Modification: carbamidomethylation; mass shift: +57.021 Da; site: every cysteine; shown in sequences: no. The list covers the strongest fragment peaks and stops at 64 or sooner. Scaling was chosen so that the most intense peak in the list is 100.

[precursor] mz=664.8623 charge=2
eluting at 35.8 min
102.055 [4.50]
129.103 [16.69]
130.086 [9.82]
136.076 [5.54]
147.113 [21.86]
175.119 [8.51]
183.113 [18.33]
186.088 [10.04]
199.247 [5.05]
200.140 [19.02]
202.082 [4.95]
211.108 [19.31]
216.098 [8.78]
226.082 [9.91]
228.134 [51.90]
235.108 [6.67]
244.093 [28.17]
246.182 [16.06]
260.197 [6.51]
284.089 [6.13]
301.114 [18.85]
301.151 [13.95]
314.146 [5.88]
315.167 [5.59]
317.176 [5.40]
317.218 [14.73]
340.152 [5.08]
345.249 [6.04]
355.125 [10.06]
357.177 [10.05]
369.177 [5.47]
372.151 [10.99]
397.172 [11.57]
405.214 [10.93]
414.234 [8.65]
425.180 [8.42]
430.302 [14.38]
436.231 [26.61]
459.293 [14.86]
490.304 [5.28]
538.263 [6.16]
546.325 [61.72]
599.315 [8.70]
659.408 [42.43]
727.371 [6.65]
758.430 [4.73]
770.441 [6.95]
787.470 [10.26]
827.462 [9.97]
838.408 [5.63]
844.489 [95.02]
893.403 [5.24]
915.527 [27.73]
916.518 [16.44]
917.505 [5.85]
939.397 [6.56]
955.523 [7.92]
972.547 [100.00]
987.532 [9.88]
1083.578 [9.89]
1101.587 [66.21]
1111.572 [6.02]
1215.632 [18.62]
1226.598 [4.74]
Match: INEGAGQISNVVK - high
Calculated monoisotopic mass: 1327.7096 Da
Matched intensity: 77%
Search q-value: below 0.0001
Protein match: Methyl-accepting chemotaxis protein (FUT82_16140, A0A0B7GWI5)
Position in protein: 578-590
Residues whose order the peaks leave open: none
Peaks accounted for: 147.113 [y1], 246.182 [y2], 345.249 [y3], 459.293 [y4], 546.325 [y5], 659.408 [y6], 787.470 [y7], 844.489 [y8], 915.527 [y9], 972.547 [y10], 1101.587 [y11], 1215.632 [y12], 228.134 [b2], 357.177 [b3], 129.103 [y1-18], 130.086 [y1-17], 770.441 [y7-17], 827.462 [y8-17], 414.234 [y8-17^2], 955.523 [y10-17], 1083.578 [y11-18], 599.315 [y12-18^2], 211.108 [b2-17], 340.152 [b3-17], 397.172 [b4-17], 200.140 [a2], 186.088 [int(GQ)], 202.082 [int(SN)], 216.098 [int(NE-28)], 226.082 [int(NE-18)], 244.093 [int(NE)], 301.114 [int(NEG)], 301.151 [int(SNV)], 314.146 [int(GAGQ)], 315.167 [int(ISN)], 372.151 [int(NEGA)], 102.055 [Imm-E]

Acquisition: Recorded for this sample: organism: Treponema phagedenis; material: cell pellet. Cleaved with trypsin. The instrument used was Q Exactive.